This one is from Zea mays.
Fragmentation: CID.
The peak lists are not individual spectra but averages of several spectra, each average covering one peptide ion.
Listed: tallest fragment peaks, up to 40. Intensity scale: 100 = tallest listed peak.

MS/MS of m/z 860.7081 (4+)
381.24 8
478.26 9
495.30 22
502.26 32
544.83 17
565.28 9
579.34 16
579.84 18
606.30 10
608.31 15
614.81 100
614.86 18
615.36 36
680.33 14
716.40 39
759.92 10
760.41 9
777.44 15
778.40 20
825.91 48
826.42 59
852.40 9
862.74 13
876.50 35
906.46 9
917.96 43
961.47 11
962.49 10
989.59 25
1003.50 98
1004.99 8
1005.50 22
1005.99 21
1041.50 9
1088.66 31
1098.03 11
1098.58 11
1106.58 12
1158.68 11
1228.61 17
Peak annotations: b4 = 381.24; int. PSPPV = 478.26; y9++ = 502.26; y11-NH3++ = 606.30; y11++ = 614.81; b8 = 777.44; y7 = 778.40; y15++ = 825.91; y15++ M+1 = 826.42; b9 = 876.50; y8 = 906.46; y17++ = 917.96; y18++ = 961.47; b10 = 989.59; y9 = 1003.50; y19++ = 1004.99; b11 = 1088.66; y11 = 1228.61
Best candidate: LPVAPLADVLVSANASSPSPPVEPQPQVSTGTWK
Estimated confidence: 0.90
Other contenders: none
Modified residues: none
Chemical formula: C155H247N39O49
Calculated mass: 3438.8035 Da
Bond coverage: 13 of 33
Order not shown by the fragments: L1-A4, P5-D8, S12-A15, P18-S19, P20-E23, P24-Q25, V28-K34